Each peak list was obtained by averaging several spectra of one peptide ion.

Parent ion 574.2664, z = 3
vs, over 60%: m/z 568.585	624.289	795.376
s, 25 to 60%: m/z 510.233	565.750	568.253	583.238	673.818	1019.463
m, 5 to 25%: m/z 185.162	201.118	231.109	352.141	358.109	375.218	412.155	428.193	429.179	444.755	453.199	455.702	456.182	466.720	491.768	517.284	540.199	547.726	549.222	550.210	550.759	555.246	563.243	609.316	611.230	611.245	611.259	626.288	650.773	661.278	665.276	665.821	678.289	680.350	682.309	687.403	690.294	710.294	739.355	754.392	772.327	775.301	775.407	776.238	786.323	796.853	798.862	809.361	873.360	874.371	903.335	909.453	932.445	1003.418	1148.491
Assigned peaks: 375.218 (y3), 609.316 (y5), 680.350 (y6), 795.376 (y7), 466.720 (y8++), 1019.463 (y9), 510.233 (y9++), 1148.491 (y10), 624.289 (y11++), 673.818 (y12++), 796.853 (y14++), 565.750 (y10-H2O++), 456.182 (b4-H2O), 555.246 (b5-H2O), 547.726 (b10-H2O++), 583.238 (b11-H2O++), 568.253 (p-H2O+++), 568.585 (p-NH3+++), 231.109 (internal MV), 453.199 (internal VESH)
Peptide: QDMVVESHDAAYEVK, 0.99
Modified residues: none | Monoisotopic mass: 1719.7774 Da | Cleavages seen: 10 of 14 | Residues the ladder does not order: D2-M3, A11-Y12, E13-K15

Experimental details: The sample originates from Zea mays. Fragment ions were generated by CID.